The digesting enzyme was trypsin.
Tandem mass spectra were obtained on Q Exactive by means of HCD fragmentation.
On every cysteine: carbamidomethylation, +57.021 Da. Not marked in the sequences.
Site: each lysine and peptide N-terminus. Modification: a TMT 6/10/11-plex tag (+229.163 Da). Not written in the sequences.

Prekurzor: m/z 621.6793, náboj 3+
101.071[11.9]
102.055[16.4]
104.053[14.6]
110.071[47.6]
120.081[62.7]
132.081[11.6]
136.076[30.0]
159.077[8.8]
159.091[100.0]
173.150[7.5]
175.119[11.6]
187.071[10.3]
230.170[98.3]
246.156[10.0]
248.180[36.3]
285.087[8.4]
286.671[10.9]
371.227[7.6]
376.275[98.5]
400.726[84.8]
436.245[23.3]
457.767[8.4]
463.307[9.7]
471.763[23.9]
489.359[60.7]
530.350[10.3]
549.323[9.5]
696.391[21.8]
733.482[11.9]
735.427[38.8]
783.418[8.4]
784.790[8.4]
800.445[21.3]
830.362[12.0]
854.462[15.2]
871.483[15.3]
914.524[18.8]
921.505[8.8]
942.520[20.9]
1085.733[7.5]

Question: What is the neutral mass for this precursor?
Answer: Mass (neutral) 1862.016 Da, computed as (m/z − 1.00728) × 3.

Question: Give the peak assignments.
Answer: 376.275: y1 +K | 489.359: y2 +L | 735.427: y4 +DM | 921.505: y5 +W | 286.671: b3++ +RGE | 800.445: b5 +LD | 400.726: b5++ | 871.483: b6 +A | 436.245: b6++ | 942.520: b7 +A | 471.763: b7++ | 783.418: b5-NH3 | 854.462: b6-NH3 | 914.524: a7 | 159.077: GE-CO internal | 187.071: GE internal | 102.055: imm. E | 104.053: imm. M | 159.091: imm. W | 230.170: tag ion

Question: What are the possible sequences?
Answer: RGELDAAWDMLK, probability 99%